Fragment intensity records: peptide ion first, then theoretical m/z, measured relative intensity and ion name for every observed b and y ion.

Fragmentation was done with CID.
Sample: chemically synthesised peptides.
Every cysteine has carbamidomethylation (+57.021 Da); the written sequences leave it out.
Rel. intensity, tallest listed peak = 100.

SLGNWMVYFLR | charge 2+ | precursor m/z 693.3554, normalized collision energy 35
201.123	1	b_2
258.145	1	b_3
288.203	4	y_2
349.205	1	y_5^2
372.188	4	b_4
435.271	17	y_3
507.765	4	y_7^2
558.267	100	b_5
564.787	4	y_8^2
598.335	41	y_4
697.403	1	y_5
788.376	7	b_7
828.444	27	y_6
951.439	3	b_8
1014.523	13	y_7
1098.508	3	b_9
1128.566	3	y_8
1185.587	15	y_9
1211.592	4	b_10

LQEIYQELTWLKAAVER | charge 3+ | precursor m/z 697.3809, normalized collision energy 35
242.150	8	b_2
273.156	1	y_5^2
304.162	1	y_2
337.203	1	y_6^2
371.193	6	b_3
393.745	1	y_7^2
403.230	1	y_3
474.267	1	y_4
484.277	3	b_4
486.785	3	y_8^2
537.309	4	y_9^2
545.304	2	y_5
593.851	1	y_10^2
647.340	2	b_5
658.372	5	y_11^2
673.399	2	y_6
722.401	6	y_12^2
775.398	1	b_6
786.483	1	y_7
803.933	31	y_13^2
860.475	21	y_14^2
904.441	1	b_7
924.996	100	y_15^2
958.512	1	b_16^2
972.562	2	y_8
1017.525	1	b_8
1073.610	1	y_9
1118.573	1	b_9
1186.694	1	y_10
1304.652	1	b_10
1315.737	1	y_11
1417.736	1	b_11

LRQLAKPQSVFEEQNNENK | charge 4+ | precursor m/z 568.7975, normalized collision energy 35
252.624	1	y_4^2
256.171	1	b_4^2
261.156	6	y_2
270.192	2	b_2
291.690	2	b_5^2
309.646	6	y_5^2
341.542	1	b_9^3
355.737	4	b_6^2
373.675	15	y_6^2
374.565	7	b_10^3
390.198	6	y_3
398.251	1	b_3
423.587	8	b_11^3
438.196	6	y_7^2
466.602	17	b_12^3
468.293	4	b_8^2
502.718	9	y_8^2
504.241	25	y_4
509.616	51	b_13^3
511.809	9	b_9^2
552.302	46	b_14^3
561.343	43	b_10^2
564.273	1	y_14^3
576.252	1	y_9^2
582.372	6	b_5
587.952	3	y_15^3
590.316	12	b_15^3
618.284	47	y_5
625.786	5	y_10^2
634.877	68	b_11^2
668.332	1	y_17^3
671.345	27	b_17^3
699.399	100	b_12^2
720.366	1	y_18^3
733.331	1	y_12^2
746.343	19	y_6
763.920	60	b_13^2
781.858	1	y_13^2
807.520	1	b_7
827.949	20	b_14^2
875.385	4	y_7
881.424	1	y_15^2
884.971	3	b_15^2
1001.995	1	y_17^2
1004.428	1	y_8
1006.513	1	b_17^2
1022.611	1	b_9
1151.496	1	y_9
1268.747	1	b_11